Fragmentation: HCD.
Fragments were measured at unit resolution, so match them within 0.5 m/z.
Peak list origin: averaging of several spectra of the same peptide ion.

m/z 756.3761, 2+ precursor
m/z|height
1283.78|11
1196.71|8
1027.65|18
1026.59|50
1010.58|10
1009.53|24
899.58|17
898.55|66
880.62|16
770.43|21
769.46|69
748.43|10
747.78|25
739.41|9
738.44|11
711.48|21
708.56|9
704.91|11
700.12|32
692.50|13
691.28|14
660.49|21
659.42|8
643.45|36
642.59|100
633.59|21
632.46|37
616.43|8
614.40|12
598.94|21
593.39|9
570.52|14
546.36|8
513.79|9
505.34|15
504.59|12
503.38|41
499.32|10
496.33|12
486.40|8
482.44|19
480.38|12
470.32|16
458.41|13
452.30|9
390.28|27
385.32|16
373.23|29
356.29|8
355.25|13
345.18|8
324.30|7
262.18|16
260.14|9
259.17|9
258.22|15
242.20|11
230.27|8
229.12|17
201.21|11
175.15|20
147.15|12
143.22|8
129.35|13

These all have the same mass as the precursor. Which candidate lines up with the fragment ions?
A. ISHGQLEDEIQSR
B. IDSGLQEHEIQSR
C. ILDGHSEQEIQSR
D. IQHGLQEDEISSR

IDSGLQEHEIQSR, candidate B.

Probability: 99%
Matched peaks: 642.59 is y11^2 | 769.46 is y6 | 898.55 is y7 | 1026.59 is y8 | 503.38 is y4 | 632.46 is y5 | 700.12 is y12^2 | 373.23 is b4 | 390.28 is y3 | 1009.53 is b9 | 598.94 is y10^2 | 770.43 is y6 isotope | 175.15 is y1 | 1027.65 is y8 isotope | 899.58 is y7 isotope | 229.12 is b2 | 385.32 is y6^2 | 262.18 is y2 | 570.52 is y9^2 | 355.25 is b4-18 | 458.41 is a5 | 614.40 is b6 | 201.21 is a2 | 1283.78 is y11 | 1010.58 is b9 isotope | 513.79 is y8^2 | 486.40 is b5 | 1196.71 is y10 | 345.18 is a4